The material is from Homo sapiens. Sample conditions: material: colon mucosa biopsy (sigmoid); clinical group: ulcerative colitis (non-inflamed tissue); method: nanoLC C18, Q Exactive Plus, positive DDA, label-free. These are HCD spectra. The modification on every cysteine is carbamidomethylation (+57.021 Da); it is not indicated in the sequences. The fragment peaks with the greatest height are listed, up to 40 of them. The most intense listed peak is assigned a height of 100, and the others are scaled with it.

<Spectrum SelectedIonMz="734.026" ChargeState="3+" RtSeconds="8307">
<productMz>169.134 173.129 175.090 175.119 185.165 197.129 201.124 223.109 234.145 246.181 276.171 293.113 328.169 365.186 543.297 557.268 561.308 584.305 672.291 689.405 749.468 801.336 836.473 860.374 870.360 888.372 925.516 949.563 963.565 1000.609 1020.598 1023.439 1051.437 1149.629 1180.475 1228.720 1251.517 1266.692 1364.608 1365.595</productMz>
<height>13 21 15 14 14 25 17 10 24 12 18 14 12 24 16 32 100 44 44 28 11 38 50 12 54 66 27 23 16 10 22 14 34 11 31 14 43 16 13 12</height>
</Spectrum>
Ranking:
1. RDGIDDESYEAIFKPVMSK (confidence 99%)
PTMs: none; Calculated mass: 2199.0518 Da; Explained intensity: 75%; From protein: Histone deacetylase 1 (HDAC1, Q13547); Species: Homo sapiens
Fragment assignments:
561.308: y(5)
888.372: b(8)
870.360: b(8)-H2O
836.473: y(7)
672.291: b(6)
1251.517: b(11)
801.336: b(7)
1051.437: b(9)
557.268: b(5)
1180.475: b(10)
689.405: y(6)
197.129: internal-PV
365.186: y(3)
234.145: y(2)
949.563: y(8)
1020.598: y(9)
276.171: internal-FK
543.297: y(5)-H2O
293.113: internal-YE
1023.439: a(9)
169.134: internal-PV-CO
1364.608: b(12)
860.374: a(8)
328.169: internal-PVM
1149.629: y(10)